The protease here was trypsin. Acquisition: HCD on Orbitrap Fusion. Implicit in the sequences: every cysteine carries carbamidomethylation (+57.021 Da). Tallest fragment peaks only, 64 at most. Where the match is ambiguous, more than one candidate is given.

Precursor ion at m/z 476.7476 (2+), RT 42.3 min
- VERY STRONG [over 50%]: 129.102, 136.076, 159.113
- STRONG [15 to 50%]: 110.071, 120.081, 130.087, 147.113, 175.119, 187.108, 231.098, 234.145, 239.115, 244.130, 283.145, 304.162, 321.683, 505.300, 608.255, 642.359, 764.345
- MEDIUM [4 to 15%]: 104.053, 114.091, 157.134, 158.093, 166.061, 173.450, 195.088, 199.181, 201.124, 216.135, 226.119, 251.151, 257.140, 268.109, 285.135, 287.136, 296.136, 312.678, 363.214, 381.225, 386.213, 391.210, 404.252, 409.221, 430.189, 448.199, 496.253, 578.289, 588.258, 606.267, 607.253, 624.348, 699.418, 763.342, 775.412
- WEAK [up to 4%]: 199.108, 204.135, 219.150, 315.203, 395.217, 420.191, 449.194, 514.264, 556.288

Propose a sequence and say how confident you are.
YFHTGISK
Reliability: secure, 99%

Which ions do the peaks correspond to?
110.071,imm(H)
120.081,imm(F)
129.102,y1-H2O
130.087,y1-NH3
136.076,imm(Y)
147.113,y1
201.124,internal-IS
216.135,y2-H2O
234.145,y2
239.115,internal-HT
257.140,internal-FH-CO
283.145,a2
285.135,internal-FH
296.136,internal-HTG
312.678,y6-H2O^2+
321.683,y6^2+
386.213,y7-H2O^2+
395.217,y7^2+
404.252,y4
409.221,internal-HTGI
430.189,b3-H2O
448.199,b3
505.300,y5
588.258,b5-H2O
606.267,b5
624.348,y6-H2O
642.359,y6

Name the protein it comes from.
Small ribosomal subunit protein uS3 (rpsC, Q8RIG1), residues 47 to 54.

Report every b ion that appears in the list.
b3 and b5.

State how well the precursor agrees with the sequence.
m/z (calc) = 476.7480; error = -0.8 ppm.